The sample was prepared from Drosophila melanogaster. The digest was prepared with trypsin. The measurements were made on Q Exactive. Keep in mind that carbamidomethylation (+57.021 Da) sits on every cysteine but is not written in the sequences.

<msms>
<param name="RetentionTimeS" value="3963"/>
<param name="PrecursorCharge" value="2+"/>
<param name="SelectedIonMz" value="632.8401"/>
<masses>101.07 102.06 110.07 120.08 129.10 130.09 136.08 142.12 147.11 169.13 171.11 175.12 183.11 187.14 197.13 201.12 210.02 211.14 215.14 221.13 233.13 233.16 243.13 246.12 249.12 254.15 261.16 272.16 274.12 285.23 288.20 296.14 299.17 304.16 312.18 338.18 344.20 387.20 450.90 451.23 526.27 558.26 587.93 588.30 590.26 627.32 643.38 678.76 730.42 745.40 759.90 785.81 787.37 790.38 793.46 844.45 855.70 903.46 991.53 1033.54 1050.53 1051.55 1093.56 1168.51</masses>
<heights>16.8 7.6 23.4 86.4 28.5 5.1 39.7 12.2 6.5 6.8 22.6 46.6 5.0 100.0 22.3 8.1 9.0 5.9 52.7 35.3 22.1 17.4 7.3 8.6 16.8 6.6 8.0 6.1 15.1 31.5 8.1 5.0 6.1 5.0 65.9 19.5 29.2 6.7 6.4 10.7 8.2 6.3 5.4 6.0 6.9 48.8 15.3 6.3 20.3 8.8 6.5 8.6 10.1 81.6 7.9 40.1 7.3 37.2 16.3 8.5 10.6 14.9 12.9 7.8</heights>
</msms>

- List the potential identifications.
  * ITFLYSLDHR | 99%

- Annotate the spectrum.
    110.07 imm(H)
  120.08 imm(F)
  136.08 imm(Y)
  175.12 y1
  183.11 int(SL-H2O)
  187.14 a2
  197.13 b2-H2O
  201.12 int(SL)
  215.14 b2
  221.13 int(TF-CO)
  233.16 int(FL-CO)
  249.12 int(TF)
  261.16 int(FL)
  312.18 y2
  344.20 b3-H2O
  627.32 y5
  790.38 y6
  903.46 y7
  1050.53 y8

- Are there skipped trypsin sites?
  Zero missed sites.

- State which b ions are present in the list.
  b2.